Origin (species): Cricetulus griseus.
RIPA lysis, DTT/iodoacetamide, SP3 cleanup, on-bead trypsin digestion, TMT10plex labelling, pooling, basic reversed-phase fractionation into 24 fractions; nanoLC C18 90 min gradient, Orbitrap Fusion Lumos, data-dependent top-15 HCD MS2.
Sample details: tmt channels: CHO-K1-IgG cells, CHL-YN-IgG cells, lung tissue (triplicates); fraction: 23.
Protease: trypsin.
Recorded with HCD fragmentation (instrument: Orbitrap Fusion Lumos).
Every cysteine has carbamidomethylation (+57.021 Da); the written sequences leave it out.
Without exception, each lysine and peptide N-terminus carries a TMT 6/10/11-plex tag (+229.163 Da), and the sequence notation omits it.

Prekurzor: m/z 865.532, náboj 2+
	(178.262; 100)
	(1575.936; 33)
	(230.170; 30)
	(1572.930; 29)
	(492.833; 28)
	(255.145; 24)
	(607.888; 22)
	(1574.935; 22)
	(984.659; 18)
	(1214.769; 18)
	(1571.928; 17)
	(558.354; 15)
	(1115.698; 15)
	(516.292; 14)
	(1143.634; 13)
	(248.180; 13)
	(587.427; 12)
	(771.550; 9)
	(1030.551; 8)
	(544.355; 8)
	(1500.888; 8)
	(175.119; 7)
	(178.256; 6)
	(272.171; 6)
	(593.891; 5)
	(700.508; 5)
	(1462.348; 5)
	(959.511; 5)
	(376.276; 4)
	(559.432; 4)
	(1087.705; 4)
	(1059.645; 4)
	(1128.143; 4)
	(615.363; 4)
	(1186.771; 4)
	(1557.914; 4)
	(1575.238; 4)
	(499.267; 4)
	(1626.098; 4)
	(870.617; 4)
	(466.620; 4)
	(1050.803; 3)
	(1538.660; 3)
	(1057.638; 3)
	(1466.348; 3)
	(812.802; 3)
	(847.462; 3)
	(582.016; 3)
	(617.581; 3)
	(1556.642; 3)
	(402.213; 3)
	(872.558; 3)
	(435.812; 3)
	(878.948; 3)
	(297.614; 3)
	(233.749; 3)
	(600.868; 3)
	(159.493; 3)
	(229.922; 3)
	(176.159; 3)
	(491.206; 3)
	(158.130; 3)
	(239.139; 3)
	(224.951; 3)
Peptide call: KLAVNMVPFPR (high, 99%)
PTMs: only the fixed ones | Chemical formula: C75[13C]8H138N18[15N]2O17S | Calculated mass: 1729.0479 Da | Explained intensity: 45% | Neutral mass: 1729.049 Da | Stretches of unproven order: P8-F9
What each peak is: 175.119 (y1) | 230.170 (intact tag) | 255.145 (y2-NH3) | 272.171 (y2) | 402.213 (y3-NH3) | 492.833 (b5^2) | 499.267 (y4-NH3) | 516.292 (y4) | 558.354 (b6^2) | 559.432 (a1) | 587.427 (b1) | 607.888 (b7^2) | 615.363 (y5) | 700.508 (b2) | 771.550 (b3) | 870.617 (b4) | 959.511 (y8) | 984.659 (b5) | 1030.551 (y9) | 1087.705 (a6) | 1115.698 (b6) | 1143.634 (y10) | 1186.771 (a7) | 1214.769 (b7)